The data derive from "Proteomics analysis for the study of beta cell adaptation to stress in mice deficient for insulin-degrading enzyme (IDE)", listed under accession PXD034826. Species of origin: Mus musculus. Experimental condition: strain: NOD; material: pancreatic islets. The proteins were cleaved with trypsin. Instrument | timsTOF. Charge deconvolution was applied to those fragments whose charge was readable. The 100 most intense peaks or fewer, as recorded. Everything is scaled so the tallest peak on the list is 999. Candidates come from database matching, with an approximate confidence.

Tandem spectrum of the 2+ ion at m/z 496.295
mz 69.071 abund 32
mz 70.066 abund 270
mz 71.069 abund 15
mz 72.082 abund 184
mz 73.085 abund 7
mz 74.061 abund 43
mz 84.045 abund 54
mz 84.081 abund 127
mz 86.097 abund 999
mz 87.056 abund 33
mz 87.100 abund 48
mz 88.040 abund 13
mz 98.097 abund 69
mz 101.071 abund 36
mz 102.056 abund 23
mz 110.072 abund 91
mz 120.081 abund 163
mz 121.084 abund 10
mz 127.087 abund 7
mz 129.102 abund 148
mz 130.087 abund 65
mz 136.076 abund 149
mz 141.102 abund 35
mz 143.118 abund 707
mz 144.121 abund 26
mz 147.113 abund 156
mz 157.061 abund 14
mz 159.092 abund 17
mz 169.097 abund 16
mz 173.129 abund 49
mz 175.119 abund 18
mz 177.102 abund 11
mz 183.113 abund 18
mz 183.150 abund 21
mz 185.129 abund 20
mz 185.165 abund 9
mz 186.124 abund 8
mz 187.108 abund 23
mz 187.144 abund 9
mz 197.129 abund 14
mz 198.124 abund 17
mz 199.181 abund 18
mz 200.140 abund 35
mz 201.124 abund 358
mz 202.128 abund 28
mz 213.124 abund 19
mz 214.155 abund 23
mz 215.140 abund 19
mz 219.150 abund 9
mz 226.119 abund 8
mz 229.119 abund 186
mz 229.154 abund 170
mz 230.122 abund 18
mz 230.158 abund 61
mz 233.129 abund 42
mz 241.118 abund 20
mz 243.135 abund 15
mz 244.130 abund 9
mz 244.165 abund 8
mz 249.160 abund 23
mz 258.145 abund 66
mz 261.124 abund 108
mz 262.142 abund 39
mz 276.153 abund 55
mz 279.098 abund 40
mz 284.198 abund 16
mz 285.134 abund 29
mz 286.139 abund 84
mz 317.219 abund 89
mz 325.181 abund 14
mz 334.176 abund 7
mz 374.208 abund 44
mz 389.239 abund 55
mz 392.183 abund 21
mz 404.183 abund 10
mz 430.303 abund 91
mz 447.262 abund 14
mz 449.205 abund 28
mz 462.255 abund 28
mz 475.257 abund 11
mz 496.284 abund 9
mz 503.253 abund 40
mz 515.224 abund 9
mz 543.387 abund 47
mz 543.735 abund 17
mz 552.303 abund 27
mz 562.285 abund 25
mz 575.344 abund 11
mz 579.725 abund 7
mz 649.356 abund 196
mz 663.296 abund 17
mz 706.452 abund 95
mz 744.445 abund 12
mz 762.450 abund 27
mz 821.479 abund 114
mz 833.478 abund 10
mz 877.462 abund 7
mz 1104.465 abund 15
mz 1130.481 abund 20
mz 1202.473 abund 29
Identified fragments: 147.113 -> y1 | 317.219 -> y3 | 430.303 -> y4 | 543.387 -> y5 | 706.452 -> y6 | 821.479 -> y7 | 286.139 -> b2 | 449.205 -> b3 | 562.285 -> b4 | 129.102 -> y1-H2O | 130.087 -> y1-NH3 | 143.118 -> a1 | 258.145 -> a2 | 279.098 -> internal-DY | 284.198 -> internal-ILG | 392.183 -> internal-DYI | 447.262 -> internal-YILG | 84.081 -> immonium K-NH3 | 86.097 -> immonium L/I | 88.040 -> immonium D | 136.076 -> immonium Y | 87.100 -> immonium L/I isotope | 144.121 -> a1 isotope
Peptide call: [+57.0215]-LDYILGLK
Conf.: 0.90
Formula: C47H78N10O13; Calculated monoisotopic mass: 990.5750 Da; Matched intensity: 49%; Backbone bonds with an ion: 6 of 7; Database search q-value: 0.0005; From protein: Small ribosomal subunit protein uS4 (Rps9, Q6ZWN5); Location: 94-101; Species: Mus musculus; Observed mass: 990.575 Da; Order not fixed by the main ion series: G6-L7